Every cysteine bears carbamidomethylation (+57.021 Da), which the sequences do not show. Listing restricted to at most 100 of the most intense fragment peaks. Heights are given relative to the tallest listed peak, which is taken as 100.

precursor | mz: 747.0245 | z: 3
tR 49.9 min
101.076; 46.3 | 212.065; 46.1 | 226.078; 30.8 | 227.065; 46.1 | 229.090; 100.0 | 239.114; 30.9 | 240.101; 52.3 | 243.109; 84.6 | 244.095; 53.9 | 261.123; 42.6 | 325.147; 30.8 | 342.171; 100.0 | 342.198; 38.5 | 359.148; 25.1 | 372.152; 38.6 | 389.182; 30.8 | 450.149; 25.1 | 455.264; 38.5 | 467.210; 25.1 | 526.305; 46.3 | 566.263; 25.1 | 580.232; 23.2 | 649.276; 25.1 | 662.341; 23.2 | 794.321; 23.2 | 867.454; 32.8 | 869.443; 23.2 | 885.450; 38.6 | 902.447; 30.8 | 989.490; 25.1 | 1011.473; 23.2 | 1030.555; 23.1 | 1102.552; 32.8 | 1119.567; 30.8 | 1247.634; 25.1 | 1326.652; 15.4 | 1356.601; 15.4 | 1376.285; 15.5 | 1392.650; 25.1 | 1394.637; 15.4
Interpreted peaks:
261.12 → y2 +QN
389.18 → y3 +Q
902.45 → y8
989.49 → y9 +S
229.09 → b2 +NN
455.26 → b4 +IL
526.31 → b5 +A
885.45 → b9
1119.57 → b11 +YA
244.10 → y2-17
372.15 → y3-17
212.07 → b2-17
325.15 → b3-17
867.45 → b9-18
Sequence: NNILAQSGSYAMSQANTVQQN
Confidence: strong, 90%
Modifications: none | Monoisotopic mass: 2238.0335 Da | Error: +8.1 ppm | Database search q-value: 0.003 | Precursor neutral mass: 2238.052 Da | Specificity: one end was not made by the enzyme | Order not fixed by the main ion series: Q6-S9, Y10-A11, Q14-V18, Q20-N21

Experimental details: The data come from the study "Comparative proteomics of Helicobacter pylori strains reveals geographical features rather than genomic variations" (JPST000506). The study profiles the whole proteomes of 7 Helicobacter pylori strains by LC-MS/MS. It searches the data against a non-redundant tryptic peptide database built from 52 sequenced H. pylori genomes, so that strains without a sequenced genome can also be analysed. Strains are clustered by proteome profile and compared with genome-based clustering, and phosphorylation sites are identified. Experimental condition: organism: Helicobacter pylori. Proteins were digested with trypsin.